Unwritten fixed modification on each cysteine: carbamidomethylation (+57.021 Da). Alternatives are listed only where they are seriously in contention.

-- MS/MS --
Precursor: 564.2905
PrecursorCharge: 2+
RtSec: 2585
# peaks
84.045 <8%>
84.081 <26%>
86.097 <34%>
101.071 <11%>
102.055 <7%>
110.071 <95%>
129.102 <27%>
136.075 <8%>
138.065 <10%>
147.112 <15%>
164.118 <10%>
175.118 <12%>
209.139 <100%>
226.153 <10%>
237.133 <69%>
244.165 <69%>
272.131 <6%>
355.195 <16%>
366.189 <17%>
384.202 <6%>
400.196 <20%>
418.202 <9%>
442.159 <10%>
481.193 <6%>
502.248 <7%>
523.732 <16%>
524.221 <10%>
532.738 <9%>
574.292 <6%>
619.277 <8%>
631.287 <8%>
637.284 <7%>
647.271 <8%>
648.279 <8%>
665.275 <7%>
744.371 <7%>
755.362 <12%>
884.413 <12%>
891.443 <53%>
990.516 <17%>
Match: HVFLEEEPK 0.99
Calculated monoisotopic mass: 1126.5659 Da
Precursor error: +0.5 ppm
Backbone bonds with an ion: 8 of 8
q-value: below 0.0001
Protein: Cell shape-determining protein MreB (mreB, A0ABN3ZDS0)
Species: Bacillus atrophaeus
Observed mass: 1126.566 Da
Fragment assignments: 84.045 E-H2O immonium, 84.081 K-NH3 immonium, 86.097 L/I immonium, 102.055 E immonium, 110.071 H immonium, 129.102 y(1)-H2O, 147.112 y(1), 209.139 a(2), 226.153 y(2)-H2O, 237.133 b(2), 244.165 y(2), 355.195 y(3)-H2O, 366.189 b(3)-H2O, 384.202 b(3), 502.248 y(4), 631.287 y(5), 744.371 y(6), 755.362 b(6), 884.413 b(7), 891.443 y(7), 990.516 y(8)

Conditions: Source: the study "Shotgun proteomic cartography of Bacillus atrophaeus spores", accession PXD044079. The sample was obtained from Bacillus atrophaeus ATCC 9372. Shotgun proteomics was used to catalogue the proteome of Bacillus atrophaeus spores, a biological indicator used to test decontamination procedures. Four spore protein samples were analysed. The digest was prepared with trypsin. Measurements were performed with Q Exactive HF as the instrument.